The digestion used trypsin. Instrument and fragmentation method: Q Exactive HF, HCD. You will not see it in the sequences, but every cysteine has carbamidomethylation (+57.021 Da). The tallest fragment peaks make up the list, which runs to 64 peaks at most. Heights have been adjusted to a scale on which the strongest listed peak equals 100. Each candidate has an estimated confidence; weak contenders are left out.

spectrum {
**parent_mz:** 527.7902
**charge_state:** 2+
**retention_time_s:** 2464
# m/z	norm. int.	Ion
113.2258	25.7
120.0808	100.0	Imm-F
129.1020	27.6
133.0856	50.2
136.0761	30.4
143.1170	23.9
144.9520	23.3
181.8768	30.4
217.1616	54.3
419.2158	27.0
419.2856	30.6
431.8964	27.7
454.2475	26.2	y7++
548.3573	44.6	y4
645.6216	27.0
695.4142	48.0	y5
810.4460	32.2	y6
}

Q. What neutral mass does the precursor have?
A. A neutral mass of 1053.566 Da follows from (m/z − 1.00728) × 2.

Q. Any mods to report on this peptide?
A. No reportable modification.

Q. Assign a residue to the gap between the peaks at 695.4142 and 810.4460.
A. Here the gap is 115.0318, a match for aspartate (D) with its residue mass of 115.0269.

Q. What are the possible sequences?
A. FPDFFLIR, 0.99

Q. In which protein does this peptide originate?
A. Preprotein translocase, SecY subunit (H312_00227, A0A059F5E1), residues 322 to 329.

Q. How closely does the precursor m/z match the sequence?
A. Referenced to the computed m/z of 527.7897, the error is +1.0 ppm.

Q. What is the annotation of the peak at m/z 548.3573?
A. You are looking at y4 at m/z 548.3573, which corresponds to the last 4 residues (FLIR), charge 1+.